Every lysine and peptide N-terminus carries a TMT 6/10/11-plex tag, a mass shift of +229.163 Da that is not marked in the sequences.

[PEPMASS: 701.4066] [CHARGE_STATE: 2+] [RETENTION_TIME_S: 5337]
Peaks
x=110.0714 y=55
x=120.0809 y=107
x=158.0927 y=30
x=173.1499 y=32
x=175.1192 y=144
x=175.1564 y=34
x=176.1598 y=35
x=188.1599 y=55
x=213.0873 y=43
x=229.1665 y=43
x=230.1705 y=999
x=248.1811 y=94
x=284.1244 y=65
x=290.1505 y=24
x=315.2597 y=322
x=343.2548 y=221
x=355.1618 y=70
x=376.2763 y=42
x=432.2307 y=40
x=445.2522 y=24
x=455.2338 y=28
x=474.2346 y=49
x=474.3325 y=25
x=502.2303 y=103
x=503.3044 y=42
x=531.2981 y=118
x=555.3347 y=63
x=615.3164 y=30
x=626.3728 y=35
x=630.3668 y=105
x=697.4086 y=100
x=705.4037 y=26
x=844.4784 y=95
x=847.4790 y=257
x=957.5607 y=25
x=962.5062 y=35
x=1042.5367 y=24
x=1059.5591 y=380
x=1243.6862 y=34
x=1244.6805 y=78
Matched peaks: 175.1192 [y1], 445.2522 [y4], 705.4037 [y6], 847.4790 [y8], 962.5062 [y9], 1059.5591 [y10], 343.2548 [b1], 555.3347 [b3], 626.3728 [b4], 697.4086 [b5], 844.4784 [b6], 957.5607 [b7], 158.0927 [y1-NH3], 1042.5367 [y10-NH3], 315.2597 [a1], 213.0873 [int PD], 284.1244 [int PDA], 290.1505 [int AAF], 355.1618 [int PDAA], 502.2303 [int PDAAF], 615.3164 [int PDAAFI], 120.0809 [Imm-F], 230.1705 [cleaved tag]
Likeliest peptide: IPDAAFIQAAR - very strong
PTMs: only the fixed ones | Theoretical neutral mass: 1400.7979 Da | Precursor mass error: +0.5 ppm | Intensity explained: 78% | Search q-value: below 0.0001 | Measured neutral mass: 1400.799 Da | Stretches of unproven order: Q8-A10

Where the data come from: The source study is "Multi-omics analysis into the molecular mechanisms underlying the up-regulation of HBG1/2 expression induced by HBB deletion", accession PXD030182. Biological source: Homo sapiens. Conditions of this sample: strain: HUDEP2; material: cells; mixed conditions: wild type and HBB knockout. Proteolysis: trypsin. Which instrument and fragmentation? LTQ Orbitrap and HCD.